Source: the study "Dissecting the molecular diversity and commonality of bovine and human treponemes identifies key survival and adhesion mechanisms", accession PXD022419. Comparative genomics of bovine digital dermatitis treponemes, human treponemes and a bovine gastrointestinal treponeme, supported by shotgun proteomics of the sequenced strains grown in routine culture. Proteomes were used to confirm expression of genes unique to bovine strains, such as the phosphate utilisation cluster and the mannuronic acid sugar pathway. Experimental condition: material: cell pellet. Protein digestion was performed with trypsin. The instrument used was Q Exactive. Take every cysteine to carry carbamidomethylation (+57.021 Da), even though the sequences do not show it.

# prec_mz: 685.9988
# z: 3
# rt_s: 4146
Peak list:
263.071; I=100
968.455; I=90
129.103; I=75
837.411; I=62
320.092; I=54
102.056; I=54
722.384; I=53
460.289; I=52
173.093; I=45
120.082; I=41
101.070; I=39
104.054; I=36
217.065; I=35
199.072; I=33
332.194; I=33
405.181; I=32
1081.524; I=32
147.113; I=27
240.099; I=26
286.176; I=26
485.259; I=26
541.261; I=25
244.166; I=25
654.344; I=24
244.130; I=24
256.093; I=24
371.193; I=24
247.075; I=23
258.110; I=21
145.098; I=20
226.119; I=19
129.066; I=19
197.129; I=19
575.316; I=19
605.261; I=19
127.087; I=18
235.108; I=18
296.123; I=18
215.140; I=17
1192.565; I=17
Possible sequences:
#1 M(+15.99)DGITALEQIMDFDKNAK, 99%
Modifications: oxidation on M1
Monoisotopic mass: 2054.9653 Da
Intensity explained: 82%
Residues whose order the peaks leave open: M1-D2, I4-A6, L7-I10, N16-A17
Fragment annotation:
  263.071 b2+
  968.455 y8+
  129.103 y1-H2O+
  837.411 y7+
  320.092 b3+
  102.056 imm. E
  722.384 y6+
  460.289 y4+
  173.093 int(TA)
  120.082 imm. F
  101.070 imm. Q
  104.054 imm. M
  199.072 b2-CH4SO+
  332.194 y3+
  147.113 y1+
  240.099 int(EQ-H2O)
  286.176 int(ITA)
  541.261 b6-CH4SO+
  654.344 b7-CH4SO+
  244.130 int(DK)
  256.093 b3-CH4SO+
  371.193 int(LEQ)
  247.075 int(MD)
  258.110 int(EQ)
  145.098 int(TA-CO)
  197.129 int(IT-H2O)
  575.316 y5+
  605.261 b6+
  215.140 int(IT)
  1192.565 y10-NH3+